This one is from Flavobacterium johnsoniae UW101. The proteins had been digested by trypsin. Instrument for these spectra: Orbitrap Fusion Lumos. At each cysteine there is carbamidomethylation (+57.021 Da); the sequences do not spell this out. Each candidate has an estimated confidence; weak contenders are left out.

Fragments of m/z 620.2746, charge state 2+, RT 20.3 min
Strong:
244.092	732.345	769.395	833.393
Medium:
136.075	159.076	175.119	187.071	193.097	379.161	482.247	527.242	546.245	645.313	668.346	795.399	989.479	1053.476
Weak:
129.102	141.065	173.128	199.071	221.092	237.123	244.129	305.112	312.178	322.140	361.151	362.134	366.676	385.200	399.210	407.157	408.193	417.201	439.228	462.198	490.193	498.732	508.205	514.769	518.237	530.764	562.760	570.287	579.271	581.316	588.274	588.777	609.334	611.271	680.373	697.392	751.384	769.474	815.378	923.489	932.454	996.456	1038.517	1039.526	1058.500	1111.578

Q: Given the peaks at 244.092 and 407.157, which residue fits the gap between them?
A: Measured gap 163.065 versus residue mass 163.063: a match to tyrosine (Y).

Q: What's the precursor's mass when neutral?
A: Result 1238.535 Da; calc: (m/z − 1.00728) × 2.

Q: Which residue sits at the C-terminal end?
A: Arginine (R)

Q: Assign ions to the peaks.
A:
833.393,y(7)
769.395,y(7)-CH4SO
732.345,y(6)
244.092,b(3)
668.346,y(6)-CH4SO
136.075,imm. Y
187.071,b(2)
159.076,a(2)
379.161,a(4)
546.245,y(4)
193.097,int(GY-CO)
645.313,y(5)
1053.476,y(9)
175.119,y(1)
989.479,y(9)-CH4SO
527.242,y(9) 2+
482.247,y(4)-CH4SO
399.210,y(3)
996.456,y(8)
562.760,y(10) 2+
581.316,y(5)-CH4SO
417.201,y(7) 2+
312.178,y(2)
322.140,int(GYT)
932.454,y(8)-CH4SO
498.732,y(8) 2+
490.193,b(5)-H2O
407.157,b(4)
588.777,precursor-CH4SO 2+ isotope
518.237,y(9)-H2O 2+
366.676,y(6) 2+
221.092,int(GY)
508.205,b(5)
588.274,precursor-CH4SO 2+
611.271,precursor-H2O 2+
815.378,y(7)-H2O
530.764,y(10)-CH4SO 2+
408.193,y(7)-H2O 2+
385.200,y(7)-CH4SO 2+

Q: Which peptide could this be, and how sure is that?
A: N(+0.98)AGYTSVM(+15.99)SHR (prob. 99%)

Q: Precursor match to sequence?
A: -0.3 ppm, based on a calculated m/z of 620.2748.